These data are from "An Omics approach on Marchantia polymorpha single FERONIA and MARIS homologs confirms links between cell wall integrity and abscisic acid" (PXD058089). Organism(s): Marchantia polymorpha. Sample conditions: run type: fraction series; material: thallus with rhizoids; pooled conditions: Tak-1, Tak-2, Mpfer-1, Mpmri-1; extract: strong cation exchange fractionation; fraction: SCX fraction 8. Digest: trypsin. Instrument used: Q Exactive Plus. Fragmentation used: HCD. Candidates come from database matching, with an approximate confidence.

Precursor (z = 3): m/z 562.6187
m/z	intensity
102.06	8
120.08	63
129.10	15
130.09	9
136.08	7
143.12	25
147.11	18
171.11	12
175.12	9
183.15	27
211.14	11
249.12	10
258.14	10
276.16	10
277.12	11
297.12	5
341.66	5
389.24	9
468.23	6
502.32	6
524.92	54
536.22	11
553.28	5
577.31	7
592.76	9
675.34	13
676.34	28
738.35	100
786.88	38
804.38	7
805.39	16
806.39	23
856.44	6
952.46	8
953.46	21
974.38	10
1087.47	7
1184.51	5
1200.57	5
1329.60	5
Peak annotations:
  102.06 immonium E
  129.10 y1-H2O
  130.09 y1-NH3
  147.11 y1
  183.15 a2
  211.14 b2
  258.14 y2-H2O
  276.16 y2
  389.24 y3
  502.32 y4
  524.92 y13^3
  592.76 b10^2
  738.35 y12^2
  786.88 y13^2
  1184.51 b10
Proposed peptide: LPPRSEDEMEILEK - probable
Chemical formula: C72H120N18O26S
Monoisotopic mass: 1684.8342 Da
Error: +0.0 ppm
Intensity explained: 50%
Neutral mass: 1684.834 Da